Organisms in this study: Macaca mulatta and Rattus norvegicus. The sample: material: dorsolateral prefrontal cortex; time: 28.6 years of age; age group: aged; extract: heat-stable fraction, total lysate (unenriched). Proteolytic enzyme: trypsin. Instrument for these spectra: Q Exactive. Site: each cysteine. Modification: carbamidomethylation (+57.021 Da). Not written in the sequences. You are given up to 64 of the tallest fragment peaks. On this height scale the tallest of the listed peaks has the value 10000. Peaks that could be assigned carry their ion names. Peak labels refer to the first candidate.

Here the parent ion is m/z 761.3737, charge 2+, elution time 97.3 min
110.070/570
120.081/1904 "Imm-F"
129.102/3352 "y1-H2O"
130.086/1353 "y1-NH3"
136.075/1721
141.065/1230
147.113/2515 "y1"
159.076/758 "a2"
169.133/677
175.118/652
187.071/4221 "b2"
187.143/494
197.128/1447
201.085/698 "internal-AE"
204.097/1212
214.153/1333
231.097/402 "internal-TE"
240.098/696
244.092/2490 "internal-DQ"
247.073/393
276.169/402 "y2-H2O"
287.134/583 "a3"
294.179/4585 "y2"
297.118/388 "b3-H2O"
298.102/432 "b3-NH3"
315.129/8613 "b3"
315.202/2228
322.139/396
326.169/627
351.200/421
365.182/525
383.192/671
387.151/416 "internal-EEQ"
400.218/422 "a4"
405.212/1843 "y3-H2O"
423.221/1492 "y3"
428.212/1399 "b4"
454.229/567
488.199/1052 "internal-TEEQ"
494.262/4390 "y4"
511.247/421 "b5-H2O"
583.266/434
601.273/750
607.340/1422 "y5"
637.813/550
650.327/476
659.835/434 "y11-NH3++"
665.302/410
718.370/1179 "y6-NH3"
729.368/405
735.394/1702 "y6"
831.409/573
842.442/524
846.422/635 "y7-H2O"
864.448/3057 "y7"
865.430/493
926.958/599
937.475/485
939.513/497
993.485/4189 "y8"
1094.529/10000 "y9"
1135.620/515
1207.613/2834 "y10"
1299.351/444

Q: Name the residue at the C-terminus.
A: K, lysine.

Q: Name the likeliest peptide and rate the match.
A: ADQLTEEQIAEFK, high

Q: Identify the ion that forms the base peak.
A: The peak at m/z 1094.529 is the ion y9, which here means the last 9 residues (TEEQIAEFK), charge 1+.

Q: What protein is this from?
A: Calmodulin-1 (Calm1, P0DP29, Rattus norvegicus), residues 2 to 14; the same sequence is also encoded elsewhere (other genes: 10).

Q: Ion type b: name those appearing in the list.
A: b2, b3 and b4.